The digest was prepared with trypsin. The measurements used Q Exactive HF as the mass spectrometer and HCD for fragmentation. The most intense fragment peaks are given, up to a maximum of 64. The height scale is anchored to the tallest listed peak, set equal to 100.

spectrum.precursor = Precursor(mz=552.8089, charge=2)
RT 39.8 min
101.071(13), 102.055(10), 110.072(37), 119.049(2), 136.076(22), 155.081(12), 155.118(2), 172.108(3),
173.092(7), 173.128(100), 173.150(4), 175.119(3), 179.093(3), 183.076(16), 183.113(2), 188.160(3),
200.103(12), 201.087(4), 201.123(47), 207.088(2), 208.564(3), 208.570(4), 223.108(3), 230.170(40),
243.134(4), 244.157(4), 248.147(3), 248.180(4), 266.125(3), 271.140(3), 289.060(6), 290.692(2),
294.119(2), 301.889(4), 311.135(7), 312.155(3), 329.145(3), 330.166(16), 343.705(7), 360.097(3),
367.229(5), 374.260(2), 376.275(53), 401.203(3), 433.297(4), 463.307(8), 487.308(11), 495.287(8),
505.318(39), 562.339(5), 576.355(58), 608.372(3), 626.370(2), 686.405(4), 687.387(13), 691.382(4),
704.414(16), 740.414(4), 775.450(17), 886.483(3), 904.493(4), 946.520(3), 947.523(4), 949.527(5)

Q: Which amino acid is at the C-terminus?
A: K, lysine.

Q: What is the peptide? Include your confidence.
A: SLEAQAEK(tmt), probability 99%

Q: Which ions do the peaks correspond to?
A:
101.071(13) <immonium Q>, 102.055(10) <immonium E>, 110.072(37) <?>, 119.049(2) <?>, 136.076(22) <?>, 155.081(12) <?>, 155.118(2) <?>, 172.108(3) <internal-AQ-CO>,
173.092(7) <internal-EA-CO>, 173.128(100) <a2>, 173.150(4) <?>, 175.119(3) <?>, 179.093(3) <?>, 183.076(16) <internal-EA-H2O>, 183.113(2) <b2-H2O>, 188.160(3) <?>,
200.103(12) <internal-AQ>, 201.087(4) <internal-EA>, 201.123(47) <b2>, 207.088(2) <?>, 208.564(3) <?>, 208.570(4) <?>, 223.108(3) <?>, 230.170(40) <cleaved tag>,
243.134(4) <internal-LE>, 244.157(4) <?>, 248.147(3) <?>, 248.180(4) <?>, 266.125(3) <?>, 271.140(3) <internal-AQA>, 289.060(6) <?>, 290.692(2) <?>,
294.119(2) <?>, 301.889(4) <?>, 311.135(7) <internal-EAQ-H2O>, 312.155(3) <b3-H2O>, 329.145(3) <internal-EAQ>, 330.166(16) <b3>, 343.705(7) <y4-H2O^2>, 360.097(3) <?>,
367.229(5) <?>, 374.260(2) <?>, 376.275(53) <y1>, 401.203(3) <b4>, 433.297(4) <?>, 463.307(8) <?>, 487.308(11) <y2-H2O>, 495.287(8) <?>,
505.318(39) <y2>, 562.339(5) <?>, 576.355(58) <y3>, 608.372(3) <?>, 626.370(2) <?>, 686.405(4) <y4-H2O>, 687.387(13) <y4-NH3>, 691.382(4) <?>,
704.414(16) <y4>, 740.414(4) <?>, 775.450(17) <y5>, 886.483(3) <y6-H2O>, 904.493(4) <y6>, 946.520(3) <?>, 947.523(4) <?>, 949.527(5) <?>

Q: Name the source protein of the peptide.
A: Tropomyosin alpha-3 chain (Tpm3, P21107), residues 207 to 214; it is shared, with other genes numbering 1.

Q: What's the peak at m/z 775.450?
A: The signal at m/z 775.450 is annotated y5: the last 5 residues (AQAEK), charge 1+.

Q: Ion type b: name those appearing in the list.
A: b2, b3 and b4.

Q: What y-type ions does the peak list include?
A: y1, y2, y3, y4, y5 and y6.